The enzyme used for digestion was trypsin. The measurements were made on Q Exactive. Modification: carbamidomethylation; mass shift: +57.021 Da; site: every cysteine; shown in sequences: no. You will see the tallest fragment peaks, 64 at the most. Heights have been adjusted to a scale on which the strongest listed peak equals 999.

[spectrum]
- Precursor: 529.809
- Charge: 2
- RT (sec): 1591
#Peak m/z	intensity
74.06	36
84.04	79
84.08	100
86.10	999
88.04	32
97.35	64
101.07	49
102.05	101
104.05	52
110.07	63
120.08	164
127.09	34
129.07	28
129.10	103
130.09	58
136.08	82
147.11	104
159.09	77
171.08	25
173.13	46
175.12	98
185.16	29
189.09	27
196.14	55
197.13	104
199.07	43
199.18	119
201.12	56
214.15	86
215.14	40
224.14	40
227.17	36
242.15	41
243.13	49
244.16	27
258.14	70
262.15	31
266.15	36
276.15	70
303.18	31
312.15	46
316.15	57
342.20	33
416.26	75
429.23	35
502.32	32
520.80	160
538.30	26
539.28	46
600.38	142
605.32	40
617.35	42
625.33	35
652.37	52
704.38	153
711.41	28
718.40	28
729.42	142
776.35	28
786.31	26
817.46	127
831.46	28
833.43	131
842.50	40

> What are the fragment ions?
86.10 (imm(L/I)), 520.80 (precursor-H2O 2+), 704.38 (y6), 817.46 (y7), 199.18 (internal LL-CO), 147.11 (y1), 129.10 (y1-H2O), 102.05 (imm(E)), 84.08 (imm(K-NH3)), 214.15 (a2), 84.04 (imm(E-H2O)), 258.14 (y2-H2O), 276.15 (y2), 130.09 (y1-NH3), 316.15 (internal LSD), 201.12 (internal LS), 652.37 (b6-H2O), 243.13 (internal IE), 101.07 (a1), 173.13 (internal LS-CO), 539.28 (b5-H2O), 617.35 (y5), 242.15 (b2), 224.14 (b2-H2O), 215.14 (internal IE-CO), 227.17 (internal LL), 429.23 (internal LLSD), 342.20 (internal DLI), 502.32 (y4), 88.04 (imm(D))

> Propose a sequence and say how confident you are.
QLLSDLIEK
Match confidence: 0.99

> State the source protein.
Plexin-A1 (A0A8C0TZE7), residues 1721 to 1729; it is shared, with other genes numbering 14.